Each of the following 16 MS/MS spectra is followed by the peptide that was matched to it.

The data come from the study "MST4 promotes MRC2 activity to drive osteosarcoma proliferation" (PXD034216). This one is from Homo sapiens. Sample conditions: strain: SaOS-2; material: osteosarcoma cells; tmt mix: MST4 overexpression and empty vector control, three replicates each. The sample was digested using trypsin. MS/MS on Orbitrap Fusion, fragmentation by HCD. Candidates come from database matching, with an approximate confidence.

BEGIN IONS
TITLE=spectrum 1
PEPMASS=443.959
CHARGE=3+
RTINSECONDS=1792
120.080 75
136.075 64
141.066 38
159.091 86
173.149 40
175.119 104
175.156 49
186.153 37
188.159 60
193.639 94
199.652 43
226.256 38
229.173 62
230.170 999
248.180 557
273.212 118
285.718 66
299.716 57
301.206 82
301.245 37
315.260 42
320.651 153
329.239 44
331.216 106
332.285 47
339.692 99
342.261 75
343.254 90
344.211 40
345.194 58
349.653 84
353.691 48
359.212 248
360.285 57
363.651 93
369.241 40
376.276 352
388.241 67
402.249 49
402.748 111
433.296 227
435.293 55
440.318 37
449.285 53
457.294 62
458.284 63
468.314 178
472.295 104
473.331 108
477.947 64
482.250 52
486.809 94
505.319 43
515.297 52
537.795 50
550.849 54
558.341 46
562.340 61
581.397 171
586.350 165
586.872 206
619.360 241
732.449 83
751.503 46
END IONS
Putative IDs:
- (tmt)-RVILGEGK(tmt) | firm, 99%
Monoisotopic mass: 1328.8546 Da
Share of listed intensity explained: 37%
Peak assignments:
m/z 193.639: b1^2
m/z 230.170: whole tag
m/z 299.716: b3^2
m/z 376.276: y1
m/z 433.296: y2
m/z 449.285: b6^2
m/z 468.314: b2-17
m/z 562.340: y3
m/z 581.397: b3-17
m/z 619.360: y4
m/z 732.449: y5
m/z 751.503: b5-17

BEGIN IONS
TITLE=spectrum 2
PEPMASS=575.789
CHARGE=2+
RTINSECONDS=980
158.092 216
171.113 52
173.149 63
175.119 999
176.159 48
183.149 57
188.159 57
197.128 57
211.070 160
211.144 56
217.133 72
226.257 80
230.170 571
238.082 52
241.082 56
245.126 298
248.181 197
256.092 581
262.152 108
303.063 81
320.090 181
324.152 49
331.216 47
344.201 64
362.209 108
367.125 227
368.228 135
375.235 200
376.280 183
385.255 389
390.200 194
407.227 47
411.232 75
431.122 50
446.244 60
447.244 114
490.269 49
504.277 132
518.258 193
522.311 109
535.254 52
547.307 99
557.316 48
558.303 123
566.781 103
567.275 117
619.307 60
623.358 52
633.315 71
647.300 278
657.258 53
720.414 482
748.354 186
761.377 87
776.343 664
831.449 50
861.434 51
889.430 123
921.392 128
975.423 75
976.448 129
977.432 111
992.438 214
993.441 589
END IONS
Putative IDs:
- (tmt)-C(cam)QEEISR | firm, 99%
Monoisotopic mass: 1149.5651 Da
Share of listed intensity explained: 46%
Peak assignments:
m/z 158.092: y1-17
m/z 175.119: y1
m/z 230.170: whole tag
m/z 245.126: y2-17
m/z 262.152: y2
m/z 362.209: a1
m/z 375.235: y3
m/z 390.200: b1
m/z 504.277: y4
m/z 518.258: b2
m/z 566.781: parent-18^2
m/z 567.275: parent-17^2
m/z 619.307: a3
m/z 633.315: y5
m/z 647.300: b3
m/z 748.354: a4
m/z 761.377: y6
m/z 776.343: b4
m/z 861.434: a5
m/z 889.430: b5

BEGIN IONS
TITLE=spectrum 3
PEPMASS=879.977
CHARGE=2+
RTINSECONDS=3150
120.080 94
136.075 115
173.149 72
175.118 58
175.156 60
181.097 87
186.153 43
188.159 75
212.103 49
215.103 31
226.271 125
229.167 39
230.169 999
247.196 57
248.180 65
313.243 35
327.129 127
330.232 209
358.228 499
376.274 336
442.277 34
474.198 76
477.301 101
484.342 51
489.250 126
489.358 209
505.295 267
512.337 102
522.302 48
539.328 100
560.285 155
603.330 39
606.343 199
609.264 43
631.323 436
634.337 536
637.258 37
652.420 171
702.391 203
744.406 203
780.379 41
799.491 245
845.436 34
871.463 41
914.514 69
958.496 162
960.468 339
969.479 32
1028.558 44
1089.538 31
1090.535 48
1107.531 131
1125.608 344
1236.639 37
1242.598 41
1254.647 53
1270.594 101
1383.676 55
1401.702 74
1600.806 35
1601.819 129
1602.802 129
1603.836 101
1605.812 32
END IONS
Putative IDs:
- (tmt)-QFEPNDFYLK(tmt) | firm, 99%
Monoisotopic mass: 1757.9394 Da
Share of listed intensity explained: 64%
Peak assignments:
m/z 120.080: immonium F
m/z 136.075: immonium Y
m/z 212.103: int(PN)
m/z 230.169: whole tag
m/z 327.129: int(PND)
m/z 330.232: a1
m/z 358.228: b1
m/z 376.274: y1
m/z 474.198: int(PNDF)
m/z 477.301: a2
m/z 489.358: y2
m/z 505.295: b2
m/z 606.343: a3
m/z 634.337: b3
m/z 637.258: int(PNDFY)
m/z 652.420: y3
m/z 799.491: y4
m/z 845.436: b5
m/z 871.463: parent-17^2
m/z 914.514: y5
m/z 960.468: b6
m/z 1028.558: y6
m/z 1107.531: b7
m/z 1125.608: y7
m/z 1236.639: y8-18
m/z 1242.598: a8
m/z 1254.647: y8
m/z 1270.594: b8
m/z 1383.676: b9

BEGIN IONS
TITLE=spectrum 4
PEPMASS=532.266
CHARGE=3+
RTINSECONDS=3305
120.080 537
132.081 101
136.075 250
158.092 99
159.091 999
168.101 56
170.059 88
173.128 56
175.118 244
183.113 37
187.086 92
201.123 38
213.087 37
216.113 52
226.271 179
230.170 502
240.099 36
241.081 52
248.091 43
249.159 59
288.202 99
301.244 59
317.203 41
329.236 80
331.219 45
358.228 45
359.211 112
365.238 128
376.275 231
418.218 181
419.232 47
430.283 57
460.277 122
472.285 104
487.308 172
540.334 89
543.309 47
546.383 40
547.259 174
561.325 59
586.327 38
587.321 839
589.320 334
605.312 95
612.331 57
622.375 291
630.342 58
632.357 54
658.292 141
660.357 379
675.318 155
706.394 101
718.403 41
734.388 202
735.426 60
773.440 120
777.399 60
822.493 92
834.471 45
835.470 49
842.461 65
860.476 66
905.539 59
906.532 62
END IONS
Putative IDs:
- (tmt)-ELDFWQEGWR | firm, 99%
Monoisotopic mass: 1593.7779 Da
Share of listed intensity explained: 48%
Peak assignments:
m/z 120.080: immonium F
m/z 158.092: y1-17
m/z 159.091: immonium W
m/z 175.118: y1
m/z 230.170: whole tag
m/z 331.219: a1
m/z 359.211: b1
m/z 418.218: y3
m/z 547.259: y4
m/z 587.321: b3
m/z 658.292: y5-17
m/z 675.318: y5
m/z 706.394: a4
m/z 734.388: b4

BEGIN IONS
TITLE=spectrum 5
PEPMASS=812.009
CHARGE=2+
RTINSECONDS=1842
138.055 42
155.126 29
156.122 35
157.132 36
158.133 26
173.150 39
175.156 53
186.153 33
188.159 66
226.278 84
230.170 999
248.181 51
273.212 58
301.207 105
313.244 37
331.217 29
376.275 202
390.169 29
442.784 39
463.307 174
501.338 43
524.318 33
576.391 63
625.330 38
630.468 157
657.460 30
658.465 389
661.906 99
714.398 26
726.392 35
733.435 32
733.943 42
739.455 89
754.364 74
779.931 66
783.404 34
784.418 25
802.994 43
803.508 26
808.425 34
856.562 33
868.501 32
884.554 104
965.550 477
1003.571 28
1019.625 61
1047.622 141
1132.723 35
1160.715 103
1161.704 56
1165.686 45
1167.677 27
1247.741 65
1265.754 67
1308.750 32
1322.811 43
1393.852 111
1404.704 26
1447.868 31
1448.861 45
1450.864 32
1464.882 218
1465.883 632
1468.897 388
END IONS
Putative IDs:
- (tmt)-AK(tmt)PEYISK(tmt) | firm, 99%
Monoisotopic mass: 1622.0012 Da
Share of listed intensity explained: 54%
Peak assignments:
m/z 230.170: whole tag
m/z 273.212: a1
m/z 301.207: b1
m/z 376.275: y1
m/z 442.784: b4^2
m/z 463.307: y2
m/z 524.318: b5^2
m/z 576.391: y3
m/z 630.468: a2
m/z 658.465: b2
m/z 661.906: y7^2
m/z 739.455: y4
m/z 856.562: a4
m/z 868.501: y5
m/z 884.554: b4
m/z 965.550: y6
m/z 1019.625: a5
m/z 1047.622: b5
m/z 1160.715: b6
m/z 1247.741: b7
m/z 1322.811: y7

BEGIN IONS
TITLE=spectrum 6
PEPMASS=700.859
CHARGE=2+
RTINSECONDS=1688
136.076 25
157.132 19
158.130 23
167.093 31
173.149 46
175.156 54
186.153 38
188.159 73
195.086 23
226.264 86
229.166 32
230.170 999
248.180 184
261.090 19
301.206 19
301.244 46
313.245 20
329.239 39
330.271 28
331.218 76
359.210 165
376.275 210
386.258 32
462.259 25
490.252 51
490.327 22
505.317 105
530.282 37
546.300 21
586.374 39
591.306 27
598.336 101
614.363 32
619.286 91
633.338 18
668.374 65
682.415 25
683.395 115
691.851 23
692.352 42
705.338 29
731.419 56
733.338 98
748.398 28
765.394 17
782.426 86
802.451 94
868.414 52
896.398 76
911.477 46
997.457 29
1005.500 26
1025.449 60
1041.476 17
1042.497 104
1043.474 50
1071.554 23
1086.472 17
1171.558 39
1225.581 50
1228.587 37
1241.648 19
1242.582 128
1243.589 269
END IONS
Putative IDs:
- (tmt)-EMENYEK(tmt) | firm, 99%
Monoisotopic mass: 1399.7059 Da
Share of listed intensity explained: 53%
Peak assignments:
m/z 136.076: immonium Y
m/z 230.170: whole tag
m/z 331.218: a1
m/z 359.210: b1
m/z 376.275: y1
m/z 462.259: a2
m/z 490.252: b2
m/z 505.317: y2
m/z 591.306: a3
m/z 619.286: b3
m/z 668.374: y3
m/z 691.851: parent-18^2
m/z 692.352: parent-17^2
m/z 705.338: a4
m/z 733.338: b4
m/z 765.394: y4-17
m/z 782.426: y4
m/z 896.398: b5
m/z 911.477: y5
m/z 1025.449: b6
m/z 1042.497: y6

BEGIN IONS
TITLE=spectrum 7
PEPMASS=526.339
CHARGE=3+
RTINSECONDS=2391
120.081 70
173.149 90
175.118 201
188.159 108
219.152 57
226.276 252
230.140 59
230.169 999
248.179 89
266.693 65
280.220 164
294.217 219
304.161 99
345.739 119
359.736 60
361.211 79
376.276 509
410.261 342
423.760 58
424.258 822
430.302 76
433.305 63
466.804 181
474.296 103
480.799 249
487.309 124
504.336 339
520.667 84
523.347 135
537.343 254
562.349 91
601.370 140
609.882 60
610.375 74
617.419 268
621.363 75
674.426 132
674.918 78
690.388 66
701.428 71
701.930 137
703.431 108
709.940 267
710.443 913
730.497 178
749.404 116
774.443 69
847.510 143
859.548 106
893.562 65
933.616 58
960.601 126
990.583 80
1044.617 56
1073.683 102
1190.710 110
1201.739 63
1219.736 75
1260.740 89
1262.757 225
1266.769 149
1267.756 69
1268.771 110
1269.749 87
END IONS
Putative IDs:
- (tmt)-K(tmt)MELLQK(tmt) | firm, 99%
Monoisotopic mass: 1575.9991 Da
Share of listed intensity explained: 46%
Peak assignments:
m/z 230.169: whole tag
m/z 294.217: b1^2
m/z 359.736: b2^2
m/z 376.276: y1
m/z 424.258: b3^2
m/z 480.799: b4^2
m/z 487.309: y2-17
m/z 504.336: y2
m/z 520.667: parent-17^3
m/z 537.343: b5^2
m/z 601.370: b6^2
m/z 617.419: y3
m/z 730.497: y4
m/z 847.510: b3
m/z 859.548: y5
m/z 960.601: b4
m/z 990.583: y6
m/z 1073.683: b5
m/z 1201.739: b6

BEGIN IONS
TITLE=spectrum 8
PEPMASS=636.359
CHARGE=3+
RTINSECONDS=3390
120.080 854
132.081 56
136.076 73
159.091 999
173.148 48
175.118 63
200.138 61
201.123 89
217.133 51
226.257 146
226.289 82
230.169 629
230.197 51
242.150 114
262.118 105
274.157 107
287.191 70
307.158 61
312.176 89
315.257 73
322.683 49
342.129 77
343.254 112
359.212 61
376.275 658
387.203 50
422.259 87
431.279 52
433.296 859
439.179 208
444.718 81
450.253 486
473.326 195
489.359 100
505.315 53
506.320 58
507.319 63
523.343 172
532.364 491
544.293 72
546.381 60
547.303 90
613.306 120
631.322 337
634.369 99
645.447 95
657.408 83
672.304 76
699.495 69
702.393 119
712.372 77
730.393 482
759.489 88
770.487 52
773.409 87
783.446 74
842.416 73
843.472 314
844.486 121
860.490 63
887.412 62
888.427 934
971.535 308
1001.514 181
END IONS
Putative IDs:
- (tmt)-GYPPEDIFNLVGK(tmt) | firm, 99%
Monoisotopic mass: 1906.0606 Da
Share of listed intensity explained: 50%
Peak assignments:
m/z 120.080: immonium F
m/z 136.076: immonium Y
m/z 230.169: whole tag
m/z 262.118: int(FN)
m/z 287.191: b1
m/z 342.129: int(PED)
m/z 376.275: y1
m/z 422.259: a2
m/z 433.296: y2
m/z 439.179: int(PPED)
m/z 450.253: b2
m/z 532.364: y3
m/z 547.303: b3
m/z 645.447: y4
m/z 759.489: y5
m/z 888.427: b6
m/z 1001.514: b7

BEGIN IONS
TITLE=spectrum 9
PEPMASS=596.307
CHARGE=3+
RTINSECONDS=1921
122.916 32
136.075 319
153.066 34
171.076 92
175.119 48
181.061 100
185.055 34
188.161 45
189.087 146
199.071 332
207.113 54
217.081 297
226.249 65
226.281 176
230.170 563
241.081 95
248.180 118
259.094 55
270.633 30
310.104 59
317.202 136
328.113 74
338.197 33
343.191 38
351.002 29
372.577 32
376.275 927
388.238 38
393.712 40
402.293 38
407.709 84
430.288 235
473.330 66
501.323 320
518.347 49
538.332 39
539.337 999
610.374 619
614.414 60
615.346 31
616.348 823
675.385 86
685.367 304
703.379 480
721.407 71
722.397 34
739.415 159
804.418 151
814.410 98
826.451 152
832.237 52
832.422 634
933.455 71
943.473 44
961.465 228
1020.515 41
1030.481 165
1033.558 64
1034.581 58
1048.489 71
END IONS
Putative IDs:
- (tmt)-SIADSEESEAYK(tmt) | firm, 99%
Monoisotopic mass: 1785.9038 Da
Share of listed intensity explained: 82%
Peak assignments:
m/z 136.075: immonium Y
m/z 189.087: int(SE-28)
m/z 199.071: int(SE-18)
m/z 217.081: int(SE)
m/z 230.170: whole tag
m/z 241.081: int(EE-18)
m/z 259.094: int(EE)
m/z 317.202: b1
m/z 376.275: y1
m/z 402.293: a2
m/z 430.288: b2
m/z 473.330: a3
m/z 501.323: b3
m/z 539.337: y2
m/z 610.374: y3
m/z 616.348: b4
m/z 675.385: a5
m/z 685.367: b5-18
m/z 703.379: b5
m/z 721.407: y4-18
m/z 722.397: y4-17
m/z 739.415: y4
m/z 814.410: b6-18
m/z 826.451: y5
m/z 832.422: b6
m/z 961.465: b7
m/z 1030.481: b8-18
m/z 1048.489: b8

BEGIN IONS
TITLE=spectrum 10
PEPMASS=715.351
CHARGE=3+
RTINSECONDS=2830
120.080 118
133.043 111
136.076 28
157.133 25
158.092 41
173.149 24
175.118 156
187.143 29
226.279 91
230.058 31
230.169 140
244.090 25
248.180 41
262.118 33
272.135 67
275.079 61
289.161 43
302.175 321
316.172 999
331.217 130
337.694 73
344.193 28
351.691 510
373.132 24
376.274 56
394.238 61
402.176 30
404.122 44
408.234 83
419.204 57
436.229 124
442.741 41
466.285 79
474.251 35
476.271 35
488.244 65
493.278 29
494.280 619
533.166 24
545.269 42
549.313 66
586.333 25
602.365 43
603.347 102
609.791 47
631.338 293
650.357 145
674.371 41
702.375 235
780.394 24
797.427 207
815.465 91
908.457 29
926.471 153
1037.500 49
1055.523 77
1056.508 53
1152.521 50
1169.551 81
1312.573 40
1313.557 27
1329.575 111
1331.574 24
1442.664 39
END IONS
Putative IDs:
- (tmt)-TYHALC(cam)NEEFTIFNR | firm, 99%
Monoisotopic mass: 2143.0360 Da
Share of listed intensity explained: 81%
Peak assignments:
m/z 120.080: immonium F
m/z 133.043: immonium C(cam)
m/z 136.076: immonium Y
m/z 158.092: y1-17
m/z 175.118: y1
m/z 230.169: whole tag
m/z 244.090: int(NE)
m/z 262.118: int(FN)
m/z 272.135: y2-17
m/z 275.079: int(C(cam)N)
m/z 289.161: y2
m/z 316.172: b3^2
m/z 331.217: b1
m/z 351.691: b4^2
m/z 373.132: int(NEE)
m/z 404.122: int(C(cam)NE)
m/z 408.234: b5^2
m/z 419.204: y3-17
m/z 436.229: y3
m/z 466.285: a2
m/z 476.271: b2-18
m/z 488.244: b6^2
m/z 494.280: b2
m/z 533.166: int(C(cam)NEE)
m/z 545.269: b7^2
m/z 549.313: y4
m/z 603.347: a3
m/z 609.791: b8^2
m/z 631.338: b3
m/z 650.357: y5
m/z 702.375: b4
m/z 780.394: y6-17
m/z 797.427: y6
m/z 815.465: b5
m/z 908.457: y7-18
m/z 926.471: y7
m/z 1037.500: y8-18
m/z 1152.521: y9-17
m/z 1169.551: y9
m/z 1329.575: y10
m/z 1442.664: y11

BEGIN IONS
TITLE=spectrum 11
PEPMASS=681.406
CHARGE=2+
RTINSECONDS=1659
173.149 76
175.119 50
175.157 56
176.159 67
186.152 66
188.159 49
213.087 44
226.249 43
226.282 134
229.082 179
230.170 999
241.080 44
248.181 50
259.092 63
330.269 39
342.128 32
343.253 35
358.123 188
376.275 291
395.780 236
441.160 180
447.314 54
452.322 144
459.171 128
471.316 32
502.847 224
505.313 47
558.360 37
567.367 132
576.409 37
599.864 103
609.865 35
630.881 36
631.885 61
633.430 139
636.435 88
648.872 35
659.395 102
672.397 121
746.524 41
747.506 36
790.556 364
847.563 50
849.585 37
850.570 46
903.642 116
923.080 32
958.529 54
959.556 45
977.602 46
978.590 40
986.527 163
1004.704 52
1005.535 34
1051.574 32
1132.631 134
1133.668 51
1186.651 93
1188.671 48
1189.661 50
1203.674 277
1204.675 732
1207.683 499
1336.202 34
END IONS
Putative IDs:
- (ac)-GEETIGK(tmt)K(tmt) | firm, 99%
Monoisotopic mass: 1360.7968 Da
Share of listed intensity explained: 44%
Peak assignments:
m/z 229.082: b2
m/z 230.170: whole tag
m/z 358.123: b3
m/z 376.275: y1
m/z 441.160: b4-18
m/z 452.322: y4^2
m/z 459.171: b4
m/z 502.847: y5^2
m/z 558.360: y6-18^2
m/z 567.367: y6^2
m/z 631.885: y7^2
m/z 672.397: parent-18^2
m/z 790.556: y3
m/z 903.642: y4
m/z 986.527: b7

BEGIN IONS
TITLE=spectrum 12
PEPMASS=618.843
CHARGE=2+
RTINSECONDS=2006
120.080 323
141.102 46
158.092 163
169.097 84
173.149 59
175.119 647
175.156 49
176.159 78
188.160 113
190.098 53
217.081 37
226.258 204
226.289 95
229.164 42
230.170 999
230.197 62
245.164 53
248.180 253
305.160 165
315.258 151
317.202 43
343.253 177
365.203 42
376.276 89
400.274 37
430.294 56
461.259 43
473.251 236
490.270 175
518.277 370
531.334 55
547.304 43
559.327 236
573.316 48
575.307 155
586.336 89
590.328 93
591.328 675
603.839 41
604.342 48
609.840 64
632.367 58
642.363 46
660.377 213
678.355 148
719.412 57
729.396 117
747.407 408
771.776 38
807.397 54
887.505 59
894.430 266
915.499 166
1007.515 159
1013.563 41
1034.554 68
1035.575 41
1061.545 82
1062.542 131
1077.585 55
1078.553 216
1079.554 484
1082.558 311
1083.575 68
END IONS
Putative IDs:
- (tmt)-LSETSPAFR | firm, 99%
Monoisotopic mass: 1235.6713 Da
Share of listed intensity explained: 49%
Peak assignments:
m/z 120.080: immonium F
m/z 158.092: y1-17
m/z 175.119: y1
m/z 230.170: whole tag
m/z 305.160: y2-17
m/z 315.258: a1
m/z 343.253: b1
m/z 473.251: y4-17
m/z 531.334: a3
m/z 559.327: b3
m/z 609.840: parent-18^2
m/z 642.363: b4-18
m/z 660.377: b4
m/z 678.355: y6
m/z 719.412: a5
m/z 729.396: b5-18
m/z 747.407: b5
m/z 807.397: y7
m/z 887.505: a7
m/z 894.430: y8
m/z 915.499: b7

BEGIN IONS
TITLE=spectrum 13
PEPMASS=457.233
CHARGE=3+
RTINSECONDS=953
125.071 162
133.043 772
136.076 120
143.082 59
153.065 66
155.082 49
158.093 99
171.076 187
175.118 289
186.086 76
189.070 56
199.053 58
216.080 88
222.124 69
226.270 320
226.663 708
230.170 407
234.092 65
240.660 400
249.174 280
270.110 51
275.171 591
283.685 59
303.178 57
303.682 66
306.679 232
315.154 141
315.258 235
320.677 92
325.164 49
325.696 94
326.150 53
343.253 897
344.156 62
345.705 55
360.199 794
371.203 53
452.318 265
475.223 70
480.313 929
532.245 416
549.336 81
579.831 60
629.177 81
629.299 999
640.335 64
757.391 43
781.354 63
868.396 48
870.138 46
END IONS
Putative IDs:
- (tmt)-LHC(cam)TPGDGQR | firm, 99%
Monoisotopic mass: 1368.6771 Da
Share of listed intensity explained: 65%
Peak assignments:
m/z 133.043: immonium C(cam)
m/z 155.082: int(PG)
m/z 158.093: y1-17
m/z 175.118: y1
m/z 186.086: int(GQ)
m/z 230.170: whole tag
m/z 240.660: b2^2
m/z 270.110: int(PGD)
m/z 303.178: y2
m/z 315.154: y6^2
m/z 315.258: a1
m/z 320.677: b3^2
m/z 343.253: b1
m/z 360.199: y3
m/z 371.203: b4^2
m/z 452.318: a2
m/z 475.223: y4
m/z 480.313: b2
m/z 532.245: y5
m/z 629.299: y6
m/z 640.335: b3

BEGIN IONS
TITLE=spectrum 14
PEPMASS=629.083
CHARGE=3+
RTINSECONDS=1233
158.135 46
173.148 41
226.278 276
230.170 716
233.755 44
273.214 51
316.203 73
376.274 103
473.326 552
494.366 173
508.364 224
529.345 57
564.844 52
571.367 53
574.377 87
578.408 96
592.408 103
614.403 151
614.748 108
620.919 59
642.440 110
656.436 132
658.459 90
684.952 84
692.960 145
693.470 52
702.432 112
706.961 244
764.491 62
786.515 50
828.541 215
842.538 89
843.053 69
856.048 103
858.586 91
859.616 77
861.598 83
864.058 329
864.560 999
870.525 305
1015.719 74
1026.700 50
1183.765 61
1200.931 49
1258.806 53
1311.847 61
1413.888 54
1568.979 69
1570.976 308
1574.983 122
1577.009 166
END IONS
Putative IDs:
- (tmt)-AK(tmt)K(tmt)PAGATPK(tmt) | firm, 99%
Monoisotopic mass: 1884.2332 Da
Share of listed intensity explained: 38%
Peak assignments:
m/z 230.170: whole tag
m/z 273.214: a1
m/z 376.274: y1
m/z 473.326: y2
m/z 508.364: b3^2
m/z 574.377: y3
m/z 592.408: b5^2
m/z 620.919: b6^2
m/z 656.436: b7^2
m/z 658.459: b2
m/z 702.432: y5
m/z 706.961: b8^2
m/z 870.525: y7
m/z 1015.719: b3

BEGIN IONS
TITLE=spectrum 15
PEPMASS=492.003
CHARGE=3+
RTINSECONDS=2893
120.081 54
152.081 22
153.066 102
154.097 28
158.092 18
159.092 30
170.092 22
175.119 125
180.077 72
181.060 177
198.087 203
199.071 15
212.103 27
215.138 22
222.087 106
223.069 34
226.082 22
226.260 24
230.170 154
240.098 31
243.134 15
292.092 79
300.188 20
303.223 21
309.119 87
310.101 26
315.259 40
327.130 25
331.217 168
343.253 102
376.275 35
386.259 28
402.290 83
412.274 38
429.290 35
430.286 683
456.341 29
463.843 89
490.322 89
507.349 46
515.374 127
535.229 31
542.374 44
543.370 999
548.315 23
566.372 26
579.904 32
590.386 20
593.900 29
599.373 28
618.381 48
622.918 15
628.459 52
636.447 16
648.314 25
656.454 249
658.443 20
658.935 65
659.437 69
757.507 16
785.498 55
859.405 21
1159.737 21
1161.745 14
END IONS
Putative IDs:
- (tmt)-LIIK(tmt)PYLR | good, 90%
Monoisotopic mass: 1472.9849 Da
Share of listed intensity explained: 13%
Peak assignments:
m/z 158.092: y1-17
m/z 175.119: y1
m/z 230.170: whole tag
m/z 315.259: a1
m/z 343.253: b1
m/z 456.341: b2
m/z 463.843: b4^2
m/z 548.315: y4
m/z 566.372: y7^2
m/z 593.900: b6^2

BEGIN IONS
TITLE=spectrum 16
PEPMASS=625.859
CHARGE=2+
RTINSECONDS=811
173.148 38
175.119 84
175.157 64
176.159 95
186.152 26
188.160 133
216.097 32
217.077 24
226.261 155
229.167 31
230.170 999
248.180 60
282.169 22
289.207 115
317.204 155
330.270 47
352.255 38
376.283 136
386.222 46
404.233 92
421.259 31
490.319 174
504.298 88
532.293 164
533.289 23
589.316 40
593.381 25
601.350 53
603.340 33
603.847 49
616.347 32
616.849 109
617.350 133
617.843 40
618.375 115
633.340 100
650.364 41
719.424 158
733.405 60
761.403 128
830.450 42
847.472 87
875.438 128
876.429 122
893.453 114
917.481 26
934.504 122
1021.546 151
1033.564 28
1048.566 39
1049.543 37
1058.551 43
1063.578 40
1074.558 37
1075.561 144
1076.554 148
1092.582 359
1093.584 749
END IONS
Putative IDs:
- (tmt)-SSQTQNK(tmt) | firm, 99%
Monoisotopic mass: 1249.7032 Da
Share of listed intensity explained: 50%
Peak assignments:
m/z 230.170: whole tag
m/z 289.207: a1
m/z 317.204: b1
m/z 376.283: y1
m/z 386.222: b2-18
m/z 404.233: b2
m/z 490.319: y2
m/z 504.298: a3
m/z 532.293: b3
m/z 601.350: y3-17
m/z 616.849: parent-18^2
m/z 617.350: parent-17^2
m/z 618.375: y3
m/z 633.340: b4
m/z 719.424: y4
m/z 733.405: a5
m/z 761.403: b5
m/z 830.450: y5-17
m/z 847.472: y5
m/z 875.438: b6
m/z 917.481: y6-17
m/z 934.504: y6